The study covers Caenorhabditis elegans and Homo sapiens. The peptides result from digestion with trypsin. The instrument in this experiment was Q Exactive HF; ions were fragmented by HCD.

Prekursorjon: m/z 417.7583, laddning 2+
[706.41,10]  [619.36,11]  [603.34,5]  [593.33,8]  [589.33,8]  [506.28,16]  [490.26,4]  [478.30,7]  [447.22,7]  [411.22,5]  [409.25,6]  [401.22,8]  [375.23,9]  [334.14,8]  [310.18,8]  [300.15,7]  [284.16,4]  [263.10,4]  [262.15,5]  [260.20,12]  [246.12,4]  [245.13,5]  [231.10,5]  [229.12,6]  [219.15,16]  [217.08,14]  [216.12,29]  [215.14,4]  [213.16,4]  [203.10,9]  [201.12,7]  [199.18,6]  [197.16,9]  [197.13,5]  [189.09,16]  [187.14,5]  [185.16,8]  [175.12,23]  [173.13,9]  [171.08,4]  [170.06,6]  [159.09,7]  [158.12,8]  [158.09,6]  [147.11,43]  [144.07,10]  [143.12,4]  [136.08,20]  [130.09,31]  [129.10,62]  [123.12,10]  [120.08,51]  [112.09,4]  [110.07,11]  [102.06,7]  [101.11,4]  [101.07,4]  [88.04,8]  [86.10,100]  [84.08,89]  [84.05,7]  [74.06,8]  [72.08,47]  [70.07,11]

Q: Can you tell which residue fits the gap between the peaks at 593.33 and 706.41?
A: Taking the difference yields 113.08, in agreement with leucine or isoleucine (L/I), residue mass 113.08.

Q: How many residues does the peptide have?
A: Its length is 7 residues.

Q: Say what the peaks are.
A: y1 +K = 147.11, y2 +L = 260.20, y4 +AF = 478.30, y5 +D = 593.33, y6 +L = 706.41, y1-H2O = 129.10, y1-NH3 = 130.09, b4-NH3 = 411.22, a1 = 101.11, prec-NH3++ = 409.25, int. LDA = 300.15, int. DAF = 334.14, int. LDAF = 447.22, immonium K-NH3 = 84.08, immonium L/I = 86.10, immonium D = 88.04, immonium F = 120.08

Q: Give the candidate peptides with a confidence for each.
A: KLDAFLK
Assignment confidence: 98%